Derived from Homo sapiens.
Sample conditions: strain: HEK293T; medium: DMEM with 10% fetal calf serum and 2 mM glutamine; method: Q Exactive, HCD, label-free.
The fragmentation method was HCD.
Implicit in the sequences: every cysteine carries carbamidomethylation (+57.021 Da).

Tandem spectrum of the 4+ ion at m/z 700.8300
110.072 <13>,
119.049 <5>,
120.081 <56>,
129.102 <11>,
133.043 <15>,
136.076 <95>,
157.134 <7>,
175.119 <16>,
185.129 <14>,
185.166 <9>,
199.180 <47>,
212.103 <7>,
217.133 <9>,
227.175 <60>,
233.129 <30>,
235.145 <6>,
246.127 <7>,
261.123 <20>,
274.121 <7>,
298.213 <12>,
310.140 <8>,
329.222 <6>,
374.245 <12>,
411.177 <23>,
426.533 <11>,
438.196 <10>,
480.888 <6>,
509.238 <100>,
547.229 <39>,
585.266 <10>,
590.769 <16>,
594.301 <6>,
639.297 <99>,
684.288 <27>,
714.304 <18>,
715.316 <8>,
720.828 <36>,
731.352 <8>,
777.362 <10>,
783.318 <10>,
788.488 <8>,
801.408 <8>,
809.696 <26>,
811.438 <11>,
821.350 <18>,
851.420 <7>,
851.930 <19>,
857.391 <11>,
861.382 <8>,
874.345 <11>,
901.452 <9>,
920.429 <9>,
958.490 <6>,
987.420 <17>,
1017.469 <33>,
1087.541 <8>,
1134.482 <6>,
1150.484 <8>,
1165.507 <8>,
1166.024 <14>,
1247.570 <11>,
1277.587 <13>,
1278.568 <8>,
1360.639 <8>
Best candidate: ILFPPDQFECLYPYPVHHPCDR
How sure: secure
Chemical formula: C130H182N32O34S2
Calculated monoisotopic mass: 2799.2938 Da
Precursor error: -1.0 ppm
Explained intensity: 78%
Protein match: Hypoxia-inducible factor 1-alpha inhibitor (HIF1AN, Q9NWT6)
Residues: 217-238
Taxon: Homo sapiens
Neutral mass: 2799.291 Da
Residues the ladder does not order: P5-Q7, P19-D21
Matched peaks: y(8) 2+ = 509.24, y(10) 2+ = 639.30, immonium Y = 136.08, b(2) = 227.18, immonium F = 120.08, a(2) = 199.18, y(4) = 547.23, y(11) 2+ = 720.83, y(8) = 1017.47, int(YP-CO) = 233.13, y(5) = 684.29, y(19) 3+ = 809.70, y(6) 2+ = 411.18, int(YP) = 261.12, y(6) = 821.35, y(9) 2+ = 590.77, y(1) = 175.12, immonium C(cam) = 133.04, immonium H = 110.07, y(10) = 1277.59, b(3) = 374.25, b(10) = 1247.57, y(13) 2+ = 857.39, y(10) 3+ = 426.53, b(7) = 811.44, int(PPDQF) = 585.27, int(PPDQ) = 438.20, y(12) 2+ = 777.36, y(7) = 920.43, int(PPD) = 310.14, y(20)-H2O 2+ = 1278.57, b(9) = 1087.54, y(18) 2+ = 1165.51, y(4) 2+ = 274.12, y(11) 3+ = 480.89, b(8) = 958.49, int(PYPVH) = 594.30